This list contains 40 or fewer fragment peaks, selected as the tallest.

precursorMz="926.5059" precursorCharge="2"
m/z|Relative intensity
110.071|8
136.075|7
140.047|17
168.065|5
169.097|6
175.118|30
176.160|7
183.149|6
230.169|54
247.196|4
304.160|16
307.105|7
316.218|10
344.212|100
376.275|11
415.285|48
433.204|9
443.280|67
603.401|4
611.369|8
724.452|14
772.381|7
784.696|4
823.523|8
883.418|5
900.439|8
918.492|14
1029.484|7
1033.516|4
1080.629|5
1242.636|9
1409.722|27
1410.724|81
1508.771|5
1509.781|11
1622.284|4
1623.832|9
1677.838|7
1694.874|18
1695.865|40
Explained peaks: 169.097 (int(PA)), 175.118 (y1), 230.169 (whole tag), 304.160 (y2), 316.218 (a1), 344.212 (b1), 415.285 (a2), 433.204 (y3), 443.280 (b2), 611.369 (b4), 724.452 (b5), 772.381 (y6), 823.523 (b6), 883.418 (y7-NH3), 900.439 (y7), 1029.484 (y8), 1080.629 (b8), 1409.722 (y12)
Sequence: [+229.1629]-NVPALVEQPLEEER
Match confidence: near certain
Molecular formula: C78[13C]4H135N20[15N]O27
Monoisotopic mass: 1850.9941 Da
Share of listed intensity explained: 60%
Cleavages seen: 10 of 13
Protein: Tetratricopeptide repeat protein 30 (NEMVEDRAFT_v1g159517, A7RJI3)
Stretches of unproven order: P3-A4, P9-E11

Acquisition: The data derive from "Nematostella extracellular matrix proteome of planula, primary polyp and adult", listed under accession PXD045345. The origin of the sample is Nematostella vectensis. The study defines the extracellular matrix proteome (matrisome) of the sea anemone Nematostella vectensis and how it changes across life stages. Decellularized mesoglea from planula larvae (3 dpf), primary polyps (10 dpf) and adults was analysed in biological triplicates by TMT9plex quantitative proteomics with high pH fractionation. Recorded for this sample: material: decellularized mesoglea (extracellular matrix). Peptides were produced with trypsin as the protease. Analysis was carried out on Q Exactive.